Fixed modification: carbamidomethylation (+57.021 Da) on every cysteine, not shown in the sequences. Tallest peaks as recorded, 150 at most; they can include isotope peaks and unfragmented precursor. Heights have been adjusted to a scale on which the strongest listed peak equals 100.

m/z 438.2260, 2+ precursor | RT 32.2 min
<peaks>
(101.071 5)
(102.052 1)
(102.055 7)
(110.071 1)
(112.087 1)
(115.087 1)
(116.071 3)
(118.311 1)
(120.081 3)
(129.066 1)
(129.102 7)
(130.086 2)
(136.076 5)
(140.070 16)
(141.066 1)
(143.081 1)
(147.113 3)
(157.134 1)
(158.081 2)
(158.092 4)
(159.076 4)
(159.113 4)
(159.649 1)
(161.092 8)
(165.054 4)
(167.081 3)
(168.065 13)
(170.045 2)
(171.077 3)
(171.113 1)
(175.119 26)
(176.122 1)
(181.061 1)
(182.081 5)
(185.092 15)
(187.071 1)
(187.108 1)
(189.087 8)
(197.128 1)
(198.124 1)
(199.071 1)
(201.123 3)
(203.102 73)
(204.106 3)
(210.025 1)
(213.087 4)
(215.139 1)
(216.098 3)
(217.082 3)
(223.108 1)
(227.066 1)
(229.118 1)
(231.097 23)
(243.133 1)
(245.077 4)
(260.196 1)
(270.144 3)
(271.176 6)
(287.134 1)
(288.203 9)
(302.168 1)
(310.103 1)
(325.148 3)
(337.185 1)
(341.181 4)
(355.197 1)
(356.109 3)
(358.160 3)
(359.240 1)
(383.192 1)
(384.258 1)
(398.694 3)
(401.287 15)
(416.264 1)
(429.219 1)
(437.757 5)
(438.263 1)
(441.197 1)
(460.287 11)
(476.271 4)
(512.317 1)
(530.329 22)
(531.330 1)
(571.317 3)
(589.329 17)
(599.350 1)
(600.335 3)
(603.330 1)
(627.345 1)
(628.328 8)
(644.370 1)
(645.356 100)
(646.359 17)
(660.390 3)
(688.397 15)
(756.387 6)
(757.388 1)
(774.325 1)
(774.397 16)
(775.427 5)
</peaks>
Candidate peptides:
1. TEEDILR - 85%
2. TEDEILR - 10%
The order of two neighbouring residues is in doubt.
Mods: none; Calculated monoisotopic mass: 874.4396 Da; Explained intensity: 57%; Bonds covered: 5 of 6; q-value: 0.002; Protein: AP1AR (Ap1ar, E9PYF7); Residues the ladder does not order: E3-D4
What each peak is, taking the likeliest candidate:
y5+: 645.356
a2+: 203.102
y1+: 175.119
b2+: 231.097
y5+ 13C: 646.359
y6+: 774.397
y3+: 401.287
y2+: 288.203
y5-NH3+: 628.328
immonium E: 102.055
y6-H2O+: 756.387
y2-NH3+: 271.176
int ED: 245.077
y1-NH3+: 158.092
b2-H2O+: 213.087
int EDI: 358.160
int DI-CO: 201.123
int ED-CO: 217.082
a2+ 13C: 204.106
int DI: 229.118
y5-H2O+: 627.345
immonium R-NH3: 112.087
int ED-H2O: 227.066
y3-NH3+: 384.258
precursor-H2O++: 429.219
y1+ 13C: 176.122
y6-H2O+ 13C: 757.388
Apparently also in the isolation window: TSVETALR (2+), giving b2+ 189.087, y3+ 359.240, y4+ 460.287, y5+ 589.329, y6+ 688.397, y7+ 775.427

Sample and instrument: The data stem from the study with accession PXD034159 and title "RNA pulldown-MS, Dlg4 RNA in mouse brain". Sample origin: Mus musculus. Conditions of this sample: material: brain lysate; extract: RNA pulldown eluate (biotin elution). Digestion: trypsin. The experiment used Q Exactive HF as its mass spectrometer.